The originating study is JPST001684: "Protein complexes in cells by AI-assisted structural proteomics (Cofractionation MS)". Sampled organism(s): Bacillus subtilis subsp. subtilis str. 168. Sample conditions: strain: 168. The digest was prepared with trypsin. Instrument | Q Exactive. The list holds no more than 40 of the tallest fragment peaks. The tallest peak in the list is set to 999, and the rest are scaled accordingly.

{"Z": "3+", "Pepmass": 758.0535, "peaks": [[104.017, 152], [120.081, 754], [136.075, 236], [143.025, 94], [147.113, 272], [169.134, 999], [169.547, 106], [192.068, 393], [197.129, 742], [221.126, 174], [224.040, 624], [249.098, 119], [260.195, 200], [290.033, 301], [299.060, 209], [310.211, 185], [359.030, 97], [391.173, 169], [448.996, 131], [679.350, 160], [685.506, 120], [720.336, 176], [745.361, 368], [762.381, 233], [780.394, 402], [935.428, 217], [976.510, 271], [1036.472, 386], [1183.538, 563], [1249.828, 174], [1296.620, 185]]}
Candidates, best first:
1) QHAASAITPVIFTNTSEEDLK - probable
Elemental formula: C99H158N26O35
Error: +0.2 ppm
Bond coverage: 9 of 20
Protein match: PTS system glucosamine-specific EIICBA component (gamP, P39816)
Organism: Bacillus subtilis
Precursor neutral mass: 2271.139 Da
Residues the ladder does not order: Q1-I7, P9-V10, N14-T15, S16-D19
Labelled peaks:
- 147.113: y1
- 260.195: y2
- 720.336: y6
- 935.428: y8
- 1036.472: y9
- 1183.538: y10
- 1296.620: y11
- 679.350: b7
- 780.394: b8
- 976.510: b10
- 249.098: b2-NH3
- 391.173: b4-NH3
- 762.381: b8-H2O
- 169.134: int. PV-CO
- 197.129: int. PV
- 310.211: int. PVI
- 120.081: F immonium